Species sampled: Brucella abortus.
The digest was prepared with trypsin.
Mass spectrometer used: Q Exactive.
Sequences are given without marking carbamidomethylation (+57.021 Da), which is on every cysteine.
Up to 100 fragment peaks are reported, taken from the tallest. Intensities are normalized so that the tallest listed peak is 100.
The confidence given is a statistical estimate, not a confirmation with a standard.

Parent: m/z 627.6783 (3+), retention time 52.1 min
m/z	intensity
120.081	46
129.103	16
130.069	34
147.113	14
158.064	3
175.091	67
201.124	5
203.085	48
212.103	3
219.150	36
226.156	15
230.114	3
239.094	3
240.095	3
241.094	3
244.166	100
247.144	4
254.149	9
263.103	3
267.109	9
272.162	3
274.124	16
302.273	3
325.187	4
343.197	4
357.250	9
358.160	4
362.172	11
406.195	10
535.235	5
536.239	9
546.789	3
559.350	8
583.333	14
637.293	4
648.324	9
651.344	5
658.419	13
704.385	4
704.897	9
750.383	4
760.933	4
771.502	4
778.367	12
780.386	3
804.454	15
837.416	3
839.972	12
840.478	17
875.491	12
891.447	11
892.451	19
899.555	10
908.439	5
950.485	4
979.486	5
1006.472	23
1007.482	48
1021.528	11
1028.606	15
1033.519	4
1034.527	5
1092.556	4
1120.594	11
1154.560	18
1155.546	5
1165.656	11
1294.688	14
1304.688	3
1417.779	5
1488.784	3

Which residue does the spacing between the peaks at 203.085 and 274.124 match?
Peak-to-peak difference 71.039; matches alanine (A), residue mass 71.037.

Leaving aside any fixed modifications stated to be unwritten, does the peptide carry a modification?
Modifications to report: none.

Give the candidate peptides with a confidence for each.
MAASLIEHEQIVTTLPK
Estimated confidence: 99%

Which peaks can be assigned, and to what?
{"y1 +K": 147.113, "y2 +P": 244.166, "y3 +L": 357.250, "y5 +TT": 559.350, "y6 +V": 658.419, "y7 +I": 771.502, "y8 +Q": 899.555, "y9 +E": 1028.606, "y10 +H": 1165.656, "y10 2+": 583.333, "y11 +E": 1294.688, "y12 2+ +I": 704.385, "y13 2+ +L": 760.933, "y14 2+ +S": 804.454, "y15 2+ +A": 839.972, "y16 2+ +A": 875.491, "b2 +MA": 203.085, "b3 +A": 274.124, "y1-H2O": 129.103, "y2-H2O": 226.156, "b12-H2O": 1304.688, "a2": 175.091, "internal-SL": 201.124, "internal-AAS-H2O": 212.103, "internal-AAS": 230.114, "internal-ASL-H2O": 254.149, "internal-EH": 267.109, "internal-ASL": 272.162, "internal-AASL": 343.197, "y15 2+ iso1": 840.478}

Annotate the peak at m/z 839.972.
The ion y15 2+ gives the peak at m/z 839.972; it corresponds to the last 15 residues (ASLIEHEQIVTTLPK), charge 2+.